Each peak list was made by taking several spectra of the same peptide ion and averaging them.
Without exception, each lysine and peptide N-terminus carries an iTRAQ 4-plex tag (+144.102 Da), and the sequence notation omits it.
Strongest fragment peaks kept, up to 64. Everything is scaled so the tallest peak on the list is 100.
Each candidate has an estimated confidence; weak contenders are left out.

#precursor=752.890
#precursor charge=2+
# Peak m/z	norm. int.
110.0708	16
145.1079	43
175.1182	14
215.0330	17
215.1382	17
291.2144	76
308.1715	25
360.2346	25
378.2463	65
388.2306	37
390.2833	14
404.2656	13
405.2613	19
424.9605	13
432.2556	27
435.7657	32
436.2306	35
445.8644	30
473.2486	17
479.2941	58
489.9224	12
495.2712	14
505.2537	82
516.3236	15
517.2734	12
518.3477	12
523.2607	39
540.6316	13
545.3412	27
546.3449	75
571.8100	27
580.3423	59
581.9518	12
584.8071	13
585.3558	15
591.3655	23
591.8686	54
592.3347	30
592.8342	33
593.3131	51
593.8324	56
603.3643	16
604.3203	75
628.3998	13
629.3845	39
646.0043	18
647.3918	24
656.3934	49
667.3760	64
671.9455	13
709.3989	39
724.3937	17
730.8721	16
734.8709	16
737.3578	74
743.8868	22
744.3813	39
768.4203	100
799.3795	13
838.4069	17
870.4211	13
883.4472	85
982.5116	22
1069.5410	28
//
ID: YQSVDTSTTSK
Conf.: confident
Formula: C58[13C]6H105N15[15N]2O24 | Theoretical neutral mass: 1503.7660 Da | Order not fixed by the main ion series: none
Marked peaks:
whole tag 145.1079
y1 291.2144
b1 308.1715
y2-H2O 360.2346
y2 378.2463
b2 436.2306
y3 479.2941
a3 495.2712
b3-H2O 505.2537
b3 523.2607
y4 580.3423
b4-H2O 604.3203
y5 667.3760
b5 737.3578
p-H2O²⁺ 743.8868
p-NH3²⁺ 744.3813
y6 768.4203
b6 838.4069
y7 883.4472
y8 982.5116
y9 1069.5410

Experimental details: The material is from Plasmodium falciparum. Precursor fragmentation: HCD.